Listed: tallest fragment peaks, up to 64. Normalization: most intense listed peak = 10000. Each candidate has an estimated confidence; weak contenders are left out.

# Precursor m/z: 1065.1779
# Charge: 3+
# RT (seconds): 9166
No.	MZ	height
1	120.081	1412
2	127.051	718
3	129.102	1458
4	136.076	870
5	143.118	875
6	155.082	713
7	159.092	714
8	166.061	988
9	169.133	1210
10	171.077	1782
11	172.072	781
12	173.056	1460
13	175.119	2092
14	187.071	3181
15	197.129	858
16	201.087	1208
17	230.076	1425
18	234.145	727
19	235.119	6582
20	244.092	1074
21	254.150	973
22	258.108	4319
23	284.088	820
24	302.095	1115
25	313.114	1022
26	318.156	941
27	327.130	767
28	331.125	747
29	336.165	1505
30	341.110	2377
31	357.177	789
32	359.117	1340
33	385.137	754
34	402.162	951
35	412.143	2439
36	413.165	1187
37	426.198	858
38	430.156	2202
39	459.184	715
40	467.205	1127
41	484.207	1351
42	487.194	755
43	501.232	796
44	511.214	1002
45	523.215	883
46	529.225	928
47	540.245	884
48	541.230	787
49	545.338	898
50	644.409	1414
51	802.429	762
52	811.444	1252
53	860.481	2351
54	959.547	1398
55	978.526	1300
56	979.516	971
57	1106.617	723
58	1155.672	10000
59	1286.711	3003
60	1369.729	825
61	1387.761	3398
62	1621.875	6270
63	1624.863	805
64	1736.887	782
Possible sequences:
- GDGEAVNGGETVANWDPHTMPVVSEVSGIIR (prob. 0.99)
PTMs: none
Chemical formula: C136H213N39O48S
Calculated mass: 3192.5146 Da
Mass error: -0.9 ppm
Bonds covered: 15 of 30
Protein: DNA-directed RNA polymerase subunit beta' (rpoC, B4EYU8)
Location: 1006-1036
Measured neutral mass: 3192.512 Da
Order not fixed by the main ion series: G1-D2, N7-W15, P17-H18, P21-V22, S24-E25, S27-I30
Identified fragments:
175.119  y1+
545.338  y5+
644.409  y6+
860.481  y8+
959.547  y9+
1155.672  y11+
1286.711  y12+
1387.761  y13+
1621.875  y15+
811.444  y15++
1736.887  y16+
173.056  b2+
230.076  b3+
359.117  b4+
430.156  b5+
529.225  b6+
802.429  y15-H2O++
341.110  b4-H2O+
412.143  b5-H2O+
511.214  b6-H2O+
331.125  a4+
402.162  a5+
501.232  a6+
169.133  PV-CO internal
172.072  NG internal
187.071  GE internal
197.129  PV internal
201.087  EA internal
235.119  PH internal
244.092  GGE internal
258.108  GEA internal
284.088  DGE-H2O internal
302.095  DGE internal
318.156  PHT-H2O internal
336.165  PHT internal
357.177  GEAV internal
467.205  PHTM internal
487.194  ANWD internal
159.092  imm(W)

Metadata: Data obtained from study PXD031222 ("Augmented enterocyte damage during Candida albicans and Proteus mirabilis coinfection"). Organisms in this study: Candida albicans and Proteus mirabilis HI4320. Sample details: strain: HI4320; medium: KBM cell culture medium; treatment: none (unconditioned medium); time: 5 h. The digesting enzyme was trypsin. Acquisition instrument: Q Exactive HF.